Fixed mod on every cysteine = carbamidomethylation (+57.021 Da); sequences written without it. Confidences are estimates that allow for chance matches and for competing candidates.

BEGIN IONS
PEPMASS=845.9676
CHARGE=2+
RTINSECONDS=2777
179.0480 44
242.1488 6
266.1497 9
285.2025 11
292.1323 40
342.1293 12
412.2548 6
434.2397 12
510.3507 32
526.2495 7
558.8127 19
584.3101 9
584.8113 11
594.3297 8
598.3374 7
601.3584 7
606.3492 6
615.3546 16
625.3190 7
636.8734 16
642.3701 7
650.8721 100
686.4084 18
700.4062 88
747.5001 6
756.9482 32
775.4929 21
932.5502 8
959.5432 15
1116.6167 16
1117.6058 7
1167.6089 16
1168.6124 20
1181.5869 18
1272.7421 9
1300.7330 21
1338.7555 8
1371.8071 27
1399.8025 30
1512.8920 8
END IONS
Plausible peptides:
1. RKPKPPAPEDLAVIC | 99%
Mods: only the fixed ones | Molecular formula: C75H127N21O21S | Theoretical neutral mass: 1689.9236 Da | Mass error: -1.8 ppm | Intensity explained: 76% | Bond coverage: 8 of 14 | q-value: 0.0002 | Precursor neutral mass: 1689.921 Da | Order taken from the database: R1-K2, P3-K4, P5-A7, P8-D10
Labelled peaks: 179.0480 y1, 292.1323 y2, 1181.5869 y11, 285.2025 b2, 510.3507 b4, 775.4929 b7, 1116.6167 b10, 558.8127 b10++, 615.3546 b11++, 1300.7330 b12, 650.8721 b12++, 1399.8025 b13, 700.4062 b13++, 1512.8920 b14, 756.9482 b14++, 606.3492 b11-H2O++, 747.5001 a7, 1272.7421 a12, 1371.8071 a13, 266.1497 internal PPA, 342.1293 internal PED, 526.2495 internal PEDLA, 625.3190 internal PEDLAV

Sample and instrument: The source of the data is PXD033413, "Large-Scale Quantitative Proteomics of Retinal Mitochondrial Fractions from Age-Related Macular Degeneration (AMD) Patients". The sample material stems from Homo sapiens. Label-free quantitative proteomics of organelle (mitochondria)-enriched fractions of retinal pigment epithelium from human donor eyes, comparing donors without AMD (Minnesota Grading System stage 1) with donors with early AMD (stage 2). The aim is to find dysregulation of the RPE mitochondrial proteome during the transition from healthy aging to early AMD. Experimental condition: material: retinal pigment epithelium, organelle-enriched fraction; clinical group: early AMD (Minnesota Grading System stage 2). Proteolysis: trypsin. Recorded on Orbitrap Fusion Lumos.